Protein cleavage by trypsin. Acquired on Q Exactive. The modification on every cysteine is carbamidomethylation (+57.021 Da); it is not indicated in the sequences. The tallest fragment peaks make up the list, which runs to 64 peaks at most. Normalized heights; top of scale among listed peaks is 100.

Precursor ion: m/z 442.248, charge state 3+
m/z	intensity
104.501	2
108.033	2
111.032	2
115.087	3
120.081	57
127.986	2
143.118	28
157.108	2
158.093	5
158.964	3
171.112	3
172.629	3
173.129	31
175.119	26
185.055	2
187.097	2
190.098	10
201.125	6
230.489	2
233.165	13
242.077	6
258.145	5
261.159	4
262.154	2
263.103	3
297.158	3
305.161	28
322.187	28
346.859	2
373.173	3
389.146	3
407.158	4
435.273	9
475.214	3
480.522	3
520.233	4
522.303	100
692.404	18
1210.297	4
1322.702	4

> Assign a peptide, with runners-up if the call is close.
IFDSGLGISIFR
How sure: 99%

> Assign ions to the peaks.
mz,ion
120.081,immonium F
143.118,internal GL-CO
157.108,y1-H2O+
158.093,y1-NH3+
171.112,internal GL
173.129,internal IS-CO
175.119,y1+
201.125,internal IS
233.165,a2+
258.145,internal SGL
261.159,b2+
263.103,internal FD
305.161,y2-NH3+
322.187,y2+
373.173,internal DSGL
407.158,internal FDSG
435.273,y3+
520.233,b5+
522.303,y4+
692.404,y6+

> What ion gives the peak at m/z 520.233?
Identity of m/z 520.233: b5+ - the first 5 residues (IFDSG), charge 1+.

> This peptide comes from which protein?
Knotted carbamoyltransferase YgeW (ygeW, A0A0B7GWW4, Treponema phagedenis), residues 56 to 67.

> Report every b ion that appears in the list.
b2 and b5.